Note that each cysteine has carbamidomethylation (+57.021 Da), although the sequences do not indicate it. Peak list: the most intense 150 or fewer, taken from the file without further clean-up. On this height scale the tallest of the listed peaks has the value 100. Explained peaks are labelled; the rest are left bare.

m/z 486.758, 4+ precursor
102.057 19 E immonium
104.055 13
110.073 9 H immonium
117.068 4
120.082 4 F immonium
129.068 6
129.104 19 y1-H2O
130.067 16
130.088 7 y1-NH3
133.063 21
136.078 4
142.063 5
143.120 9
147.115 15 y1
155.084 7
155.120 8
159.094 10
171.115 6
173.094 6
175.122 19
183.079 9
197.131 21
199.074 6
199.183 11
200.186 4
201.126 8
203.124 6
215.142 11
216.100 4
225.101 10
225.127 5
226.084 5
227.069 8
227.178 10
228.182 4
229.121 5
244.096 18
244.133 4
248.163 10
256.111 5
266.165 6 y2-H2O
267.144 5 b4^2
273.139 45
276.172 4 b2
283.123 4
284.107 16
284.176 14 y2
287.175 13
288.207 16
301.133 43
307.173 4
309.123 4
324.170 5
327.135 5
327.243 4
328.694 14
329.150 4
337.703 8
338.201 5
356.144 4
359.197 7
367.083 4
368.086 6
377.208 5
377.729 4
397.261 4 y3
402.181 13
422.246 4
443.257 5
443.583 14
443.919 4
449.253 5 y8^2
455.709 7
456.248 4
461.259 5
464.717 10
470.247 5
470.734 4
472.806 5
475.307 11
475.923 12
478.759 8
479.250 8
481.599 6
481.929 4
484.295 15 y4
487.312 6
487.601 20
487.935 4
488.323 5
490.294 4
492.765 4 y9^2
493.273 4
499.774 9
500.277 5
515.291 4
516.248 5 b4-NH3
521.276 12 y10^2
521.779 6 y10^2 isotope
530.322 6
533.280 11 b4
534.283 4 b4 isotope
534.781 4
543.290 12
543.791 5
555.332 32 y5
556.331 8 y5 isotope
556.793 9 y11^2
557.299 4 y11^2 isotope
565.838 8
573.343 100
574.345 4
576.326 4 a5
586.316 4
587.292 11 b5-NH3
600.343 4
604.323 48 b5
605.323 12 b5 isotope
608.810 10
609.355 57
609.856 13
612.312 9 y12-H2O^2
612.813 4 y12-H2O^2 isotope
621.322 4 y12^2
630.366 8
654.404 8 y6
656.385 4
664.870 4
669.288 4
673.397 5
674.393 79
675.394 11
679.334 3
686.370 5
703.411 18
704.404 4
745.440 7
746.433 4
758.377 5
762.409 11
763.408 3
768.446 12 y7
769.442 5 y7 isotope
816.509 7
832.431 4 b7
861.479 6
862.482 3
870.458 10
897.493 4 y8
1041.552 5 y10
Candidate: KFEQAVEAGSENVASLHK, confident, 99%
Mods: none; Explained intensity: 24%; Backbone bonds with an ion: 15 of 17; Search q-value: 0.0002; Protein's organism: Carnobacterium maltaromaticum

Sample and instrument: Sample details: material: bacterial cells; medium: meat simulation medium; time: exponential growth phase. The sample was digested using trypsin. Peptides were fragmented with HCD and the spectra were recorded on Q Exactive HF-X.